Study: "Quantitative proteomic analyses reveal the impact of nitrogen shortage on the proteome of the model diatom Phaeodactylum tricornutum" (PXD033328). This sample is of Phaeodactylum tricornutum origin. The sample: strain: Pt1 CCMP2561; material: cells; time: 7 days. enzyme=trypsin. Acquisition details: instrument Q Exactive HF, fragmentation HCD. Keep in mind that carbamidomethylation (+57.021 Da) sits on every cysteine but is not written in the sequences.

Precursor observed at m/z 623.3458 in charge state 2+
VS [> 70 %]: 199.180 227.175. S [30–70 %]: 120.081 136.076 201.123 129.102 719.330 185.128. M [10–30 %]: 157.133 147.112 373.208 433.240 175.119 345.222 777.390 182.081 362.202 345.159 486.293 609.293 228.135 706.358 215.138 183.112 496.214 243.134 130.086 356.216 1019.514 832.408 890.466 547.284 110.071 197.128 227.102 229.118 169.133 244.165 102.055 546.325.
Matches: {"ILELACIATNK": "very high, 99%"}
PTMs: only the fixed ones; Formula: C54H96N14O17S; Precursor error: -2.3 ppm; Intensity explained: 42%; From protein: Serine hydroxymethyltransferase (PTTT1_LOCUS3759, A0A8J9SY72); Location: 250-260
Labelled peaks:
  102.055 immonium E
  129.102 y1-H2O
  130.086 y1-NH3
  147.112 y1
  199.180 a2
  227.175 b2
  345.159 internal LAC
  356.216 b3
  362.202 y3
  433.240 y4
  546.325 y5
  706.358 y6
  777.390 y7
  890.466 y8
  1019.514 y9